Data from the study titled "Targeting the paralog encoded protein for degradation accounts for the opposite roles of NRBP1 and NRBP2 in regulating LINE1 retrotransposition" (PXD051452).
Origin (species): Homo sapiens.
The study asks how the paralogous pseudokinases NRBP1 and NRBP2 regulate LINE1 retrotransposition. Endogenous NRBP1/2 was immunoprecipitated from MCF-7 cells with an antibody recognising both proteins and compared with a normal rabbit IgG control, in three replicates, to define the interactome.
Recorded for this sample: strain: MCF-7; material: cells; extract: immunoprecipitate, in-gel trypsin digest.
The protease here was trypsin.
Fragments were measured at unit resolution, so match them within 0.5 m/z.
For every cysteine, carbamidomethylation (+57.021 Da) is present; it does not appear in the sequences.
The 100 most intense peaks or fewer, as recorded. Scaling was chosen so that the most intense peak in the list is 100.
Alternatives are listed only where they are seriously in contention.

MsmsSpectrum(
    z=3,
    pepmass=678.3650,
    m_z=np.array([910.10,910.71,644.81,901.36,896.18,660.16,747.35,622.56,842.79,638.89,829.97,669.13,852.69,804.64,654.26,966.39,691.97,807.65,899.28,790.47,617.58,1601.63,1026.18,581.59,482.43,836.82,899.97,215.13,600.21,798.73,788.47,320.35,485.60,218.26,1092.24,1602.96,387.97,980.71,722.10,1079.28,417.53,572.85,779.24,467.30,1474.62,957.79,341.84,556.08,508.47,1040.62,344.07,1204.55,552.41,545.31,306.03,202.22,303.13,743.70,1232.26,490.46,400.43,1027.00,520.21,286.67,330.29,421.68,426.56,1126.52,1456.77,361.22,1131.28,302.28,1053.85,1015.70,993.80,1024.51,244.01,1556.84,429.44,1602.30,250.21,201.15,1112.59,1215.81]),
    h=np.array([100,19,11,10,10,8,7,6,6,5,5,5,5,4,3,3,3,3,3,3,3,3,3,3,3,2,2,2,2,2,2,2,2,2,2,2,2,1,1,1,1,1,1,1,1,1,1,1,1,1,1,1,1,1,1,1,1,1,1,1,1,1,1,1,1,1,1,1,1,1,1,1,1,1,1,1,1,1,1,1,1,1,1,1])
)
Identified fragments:
- y11^2, 622.56
- y14^2 +W[+31.9898]EI, 852.69
- y15^2 +D, 910.10
- y16^2 +L, 966.39
- y16^3, 644.81
- b2 +TL, 215.13
- b6, 790.47
- b5-17, 660.16
- y15-18^2 or y15-17^2, 901.36
Proposed peptide: TLDW[+31.9898]EIVELTNKLLDAK (85%)
Molecular formula: C91H149N21O31 | Calculated mass: 2032.0728 Da | Explained intensity: 50% | Bond coverage: 4 of 16 | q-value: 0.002 | From protein: Tight junction-associated protein 1 (TJAP1, Q5JTD0) | Position in protein: 139-155 | Measured neutral mass: 2032.073 Da